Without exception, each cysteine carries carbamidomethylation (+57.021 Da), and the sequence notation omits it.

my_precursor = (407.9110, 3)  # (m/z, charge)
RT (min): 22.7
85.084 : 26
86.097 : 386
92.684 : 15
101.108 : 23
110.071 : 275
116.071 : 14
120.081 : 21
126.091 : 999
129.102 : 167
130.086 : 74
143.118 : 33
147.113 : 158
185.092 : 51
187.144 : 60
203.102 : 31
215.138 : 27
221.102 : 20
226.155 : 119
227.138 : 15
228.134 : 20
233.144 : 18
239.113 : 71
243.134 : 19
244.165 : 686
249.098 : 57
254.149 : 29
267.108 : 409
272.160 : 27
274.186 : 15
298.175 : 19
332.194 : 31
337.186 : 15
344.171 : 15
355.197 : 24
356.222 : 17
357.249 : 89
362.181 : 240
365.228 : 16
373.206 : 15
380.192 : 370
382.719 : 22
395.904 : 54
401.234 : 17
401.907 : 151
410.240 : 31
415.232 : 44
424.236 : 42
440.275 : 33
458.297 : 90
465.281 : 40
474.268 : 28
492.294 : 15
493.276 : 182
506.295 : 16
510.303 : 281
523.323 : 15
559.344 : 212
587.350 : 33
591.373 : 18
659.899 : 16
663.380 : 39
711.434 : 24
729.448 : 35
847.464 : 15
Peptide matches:
- HEIIK[Acetyl]TTLPK | probable, 90%
Mods: acetylation on K5
Calculated monoisotopic mass: 1220.7129 Da
Error: -1.4 ppm
Measured neutral mass: 1220.711 Da
Ions assigned:
- 147.113: y1
- 244.165: y2
- 357.249: y3
- 458.297: y4
- 559.344: y5
- 729.448: y6
- 365.228: y6++
- 267.108: b2
- 380.192: b3
- 493.276: b4
- 663.380: b5
- 332.194: b5++
- 382.719: b6++
- 129.102: y1-H2O
- 130.086: y1-NH3
- 226.155: y2-H2O
- 227.138: y2-NH3
- 711.434: y6-H2O
- 356.222: y6-H2O++
- 249.098: b2-H2O
- 362.181: b3-H2O
- 847.464: b7-H2O
- 424.236: b7-H2O++
- 239.113: a2
- 465.281: a4
- 401.907: parent-H2O+++
- 185.092: TT-H2O internal
- 187.144: TL-CO internal
- 203.102: TT internal
- 215.138: TL internal
- 243.134: EI internal
- 254.149: K[Acetyl]T-H2O internal
- 272.160: K[Acetyl]T internal
- 355.197: K[Acetyl]TT-H2O internal
- 373.206: K[Acetyl]TT internal
- 86.097: immonium L/I
- 101.108: immonium K
- 110.071: immonium H
- 126.091: immonium K(ac)-NH3
- 143.118: immonium K(ac)

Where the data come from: Peptides were produced with trypsin as the protease. Fragmentation was done with HCD.